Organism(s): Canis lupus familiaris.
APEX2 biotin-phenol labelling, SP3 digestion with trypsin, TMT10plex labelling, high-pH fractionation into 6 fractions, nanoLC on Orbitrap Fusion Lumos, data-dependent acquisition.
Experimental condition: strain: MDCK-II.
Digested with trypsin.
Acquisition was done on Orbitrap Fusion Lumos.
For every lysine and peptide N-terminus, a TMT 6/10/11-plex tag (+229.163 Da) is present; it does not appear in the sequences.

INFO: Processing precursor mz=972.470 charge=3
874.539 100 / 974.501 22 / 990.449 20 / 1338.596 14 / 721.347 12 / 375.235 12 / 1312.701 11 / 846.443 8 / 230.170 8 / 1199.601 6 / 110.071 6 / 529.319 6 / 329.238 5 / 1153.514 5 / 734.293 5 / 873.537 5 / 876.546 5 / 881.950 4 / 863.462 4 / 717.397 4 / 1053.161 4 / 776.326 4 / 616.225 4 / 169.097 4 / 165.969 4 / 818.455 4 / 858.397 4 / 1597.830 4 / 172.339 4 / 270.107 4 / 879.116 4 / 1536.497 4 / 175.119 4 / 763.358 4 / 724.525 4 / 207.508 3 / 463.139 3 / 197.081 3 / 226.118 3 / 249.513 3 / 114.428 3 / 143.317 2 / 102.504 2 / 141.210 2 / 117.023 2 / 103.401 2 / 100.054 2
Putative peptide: VAESTEQPAGLHQGQYPGDSSGDSLR (confidence 99%)
PTMs: only the fixed ones
Molecular formula: C119[13C]4H192N35[15N]O46
Theoretical neutral mass: 2914.3896 Da
Matched intensity: 44%
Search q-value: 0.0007
Protein match: Homocysteine inducible ER protein with ubiquitin like domain 1 (HERPUD1, A0A8C0SE46)
Position in protein: 103-128
Protein's organism: Canis lupus
Observed mass: 2914.388 Da
Fragment matches: imm H at 110.071, y1 at 175.119, internal PAG at 226.118, intact tag at 230.170, internal PGD at 270.107, b1 at 329.238, y3 at 375.235, b3 at 529.319, b5 at 717.397, y7 at 721.347, b6 at 846.443, b15²⁺ at 881.950, b7 at 974.501, y10 at 990.449, y11 at 1153.514, b10 at 1199.601, b11 at 1312.701, y13 at 1338.596